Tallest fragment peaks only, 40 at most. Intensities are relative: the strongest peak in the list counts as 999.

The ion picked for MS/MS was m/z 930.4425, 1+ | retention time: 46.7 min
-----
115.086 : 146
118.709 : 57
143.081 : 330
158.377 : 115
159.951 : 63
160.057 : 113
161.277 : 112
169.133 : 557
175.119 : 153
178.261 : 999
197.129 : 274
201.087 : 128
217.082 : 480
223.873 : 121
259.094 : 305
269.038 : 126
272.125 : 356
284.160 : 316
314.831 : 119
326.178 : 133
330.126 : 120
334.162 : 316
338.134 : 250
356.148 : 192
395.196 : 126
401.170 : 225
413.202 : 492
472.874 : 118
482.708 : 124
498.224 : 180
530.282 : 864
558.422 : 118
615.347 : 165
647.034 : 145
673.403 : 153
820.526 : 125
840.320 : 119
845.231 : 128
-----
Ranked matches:
#1 AAEEPVSEV 98%
Chemical formula: C39H63N9O17
Calculated mass: 929.4342 Da
Cleavages seen: 5 of 8
Taxon: Homo sapiens
Observed mass: 929.435 Da
Residues whose order the peaks leave open: S7-V9
Fragment annotation: {"y3": 334.162, "y5": 530.282, "b2": 143.081, "b3": 272.125, "b4": 401.170, "b5": 498.224, "a2": 115.086, "PVS internal": 284.160, "EEP-H2O internal": 338.134, "EEP internal": 356.148, "EPVS internal": 413.202}

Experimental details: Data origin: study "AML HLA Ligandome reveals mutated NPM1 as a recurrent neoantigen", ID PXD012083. Organism of origin: Homo sapiens. Recorded for this sample: clinical group: acute myeloid leukemia; extract: HLA-bound peptides (immunoprecipitation). Enzyme: none (no digestion step). Fragmentation was carried out by HCD.